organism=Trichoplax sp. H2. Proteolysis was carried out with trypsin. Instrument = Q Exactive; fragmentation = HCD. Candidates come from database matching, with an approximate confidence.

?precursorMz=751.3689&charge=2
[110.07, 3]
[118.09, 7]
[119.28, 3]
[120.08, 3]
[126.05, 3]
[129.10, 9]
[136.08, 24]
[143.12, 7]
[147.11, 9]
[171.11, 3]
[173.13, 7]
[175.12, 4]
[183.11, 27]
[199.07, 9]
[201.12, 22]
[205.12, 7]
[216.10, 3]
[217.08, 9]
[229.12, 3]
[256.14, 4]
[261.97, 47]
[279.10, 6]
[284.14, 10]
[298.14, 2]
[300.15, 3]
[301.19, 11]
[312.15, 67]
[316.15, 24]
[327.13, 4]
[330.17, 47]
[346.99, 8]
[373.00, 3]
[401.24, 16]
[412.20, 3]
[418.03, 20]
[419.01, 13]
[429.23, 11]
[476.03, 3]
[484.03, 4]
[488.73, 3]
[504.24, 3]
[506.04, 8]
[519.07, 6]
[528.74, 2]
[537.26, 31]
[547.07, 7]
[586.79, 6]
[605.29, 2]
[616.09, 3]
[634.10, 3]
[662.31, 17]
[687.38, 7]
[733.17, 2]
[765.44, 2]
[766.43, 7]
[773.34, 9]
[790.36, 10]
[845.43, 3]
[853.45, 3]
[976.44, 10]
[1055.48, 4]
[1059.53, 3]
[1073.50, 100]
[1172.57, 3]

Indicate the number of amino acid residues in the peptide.
It contains 14 residues.

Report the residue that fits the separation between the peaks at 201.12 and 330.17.
Difference 129.05, in line with glutamate (E) (residue mass 129.04).

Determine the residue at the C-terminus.
Lysine, i.e. K.

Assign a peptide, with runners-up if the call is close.
LSEVPWQGTGGNEK
Match confidence: very high, 99%

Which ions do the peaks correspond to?
y1 +K 147.11
y5 504.24
y6 +T 605.29
y7 +G 662.31
y8 +Q 790.36
y9 +W 976.44
y9(2+) 488.73
y10 +P 1073.50
y10(2+) 537.26
y11 +V 1172.57
y11(2+) 586.79
b2 +LS 201.12
b3 +E 330.17
b4 +V 429.23
y1-H2O 129.10
y8-NH3 773.34
y10-H2O 1055.48
y10-NH3(2+) 528.74
b2-H2O 183.11
b3-H2O 312.15
a2 173.13
a4 401.24
SE-H2O internal 199.07
GTG internal 216.10
SE internal 217.08
EV internal 229.12
PW-CO internal 256.14
PW internal 284.14
SEV-H2O internal 298.14
SEV internal 316.15
PWQ internal 412.20

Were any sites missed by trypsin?
Zero missed sites.